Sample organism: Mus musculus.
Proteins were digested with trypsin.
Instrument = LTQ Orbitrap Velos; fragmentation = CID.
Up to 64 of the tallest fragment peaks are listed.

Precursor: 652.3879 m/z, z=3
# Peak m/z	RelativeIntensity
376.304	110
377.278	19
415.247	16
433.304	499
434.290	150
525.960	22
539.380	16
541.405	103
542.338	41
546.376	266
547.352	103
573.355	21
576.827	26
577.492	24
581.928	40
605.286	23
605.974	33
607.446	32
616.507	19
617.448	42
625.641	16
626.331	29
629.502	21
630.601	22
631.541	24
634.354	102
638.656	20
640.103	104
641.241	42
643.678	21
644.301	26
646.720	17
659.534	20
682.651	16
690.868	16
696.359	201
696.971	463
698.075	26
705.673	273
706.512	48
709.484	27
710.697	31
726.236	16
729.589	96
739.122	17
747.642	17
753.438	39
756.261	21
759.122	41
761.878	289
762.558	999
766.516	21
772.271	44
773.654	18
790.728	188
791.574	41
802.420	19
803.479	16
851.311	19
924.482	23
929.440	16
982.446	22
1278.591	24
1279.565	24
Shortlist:
1. (+229.16)-LVVPASQC(+125.05)GSLIGK(+229.16): very likely, 90%
Modifications: a TMT 6/10/11-plex tag on the N-terminus, N-ethylmaleimide on C8 and a TMT 6/10/11-plex tag on K14; Formula: C82[13C]8H153N19[15N]2O24S; Intensity explained: 18%; Cleavages seen: 4 of 13; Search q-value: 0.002
Peak assignments: 433.304 y2, 541.405 b3, 546.376 y3, 646.720 prec-NH3+++, 709.484 b5